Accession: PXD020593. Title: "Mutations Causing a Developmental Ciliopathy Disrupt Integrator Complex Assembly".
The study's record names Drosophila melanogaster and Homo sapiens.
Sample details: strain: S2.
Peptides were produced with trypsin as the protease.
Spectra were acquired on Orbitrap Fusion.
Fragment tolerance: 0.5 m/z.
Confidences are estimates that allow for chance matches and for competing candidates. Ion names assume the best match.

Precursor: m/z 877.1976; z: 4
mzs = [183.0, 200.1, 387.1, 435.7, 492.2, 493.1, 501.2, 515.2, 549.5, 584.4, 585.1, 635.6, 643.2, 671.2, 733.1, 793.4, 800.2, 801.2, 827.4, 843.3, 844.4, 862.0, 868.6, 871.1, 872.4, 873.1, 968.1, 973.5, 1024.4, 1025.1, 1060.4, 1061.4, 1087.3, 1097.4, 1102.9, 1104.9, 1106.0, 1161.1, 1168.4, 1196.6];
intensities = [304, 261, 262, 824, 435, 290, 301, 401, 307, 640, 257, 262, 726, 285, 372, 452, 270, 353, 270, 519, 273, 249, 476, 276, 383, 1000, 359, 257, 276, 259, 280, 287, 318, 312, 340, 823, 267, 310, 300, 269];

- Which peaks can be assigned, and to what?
  200.1 -> b2, 387.1 -> y3, 501.2 -> b8(2+), 515.2 -> y4, 643.2 -> y5, 793.4 -> y13(2+), 827.4 -> b14-NH3(2+) or b14-H2O(2+), 843.3 -> y7, 844.4 -> y7 iso1, 862.0 -> y14(2+), 871.1 -> b7-NH3, 968.1 -> y16(2+), 973.5 -> y24(3+) or a8, 1024.4 -> y17(2+), 1087.3 -> y9, 1102.9 -> y27(3+), 1104.9 -> y18(2+), 1161.1 -> y19(2+), 1196.6 -> y20(2+)

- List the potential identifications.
  QAEQMYHLLAIC[+57.0215]LVLHPQC[+57.0215]IDESIQQVLR
Confidence: 99%

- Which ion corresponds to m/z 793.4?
  m/z 793.4 is identified as y13(2+), representing the last 13 residues (PQCIDESIQQVLR), charge 2+.

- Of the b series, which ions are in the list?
  b2 and b8.

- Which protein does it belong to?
  Eukaryotic translation initiation factor 3 subunit L (eIF3l, Q9VTU4, Drosophila melanogaster), residues 334 to 362.

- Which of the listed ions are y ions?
  y3, y4, y5, y7, y9, y13, y14, y16, y17, y18, y19, y20 and y27.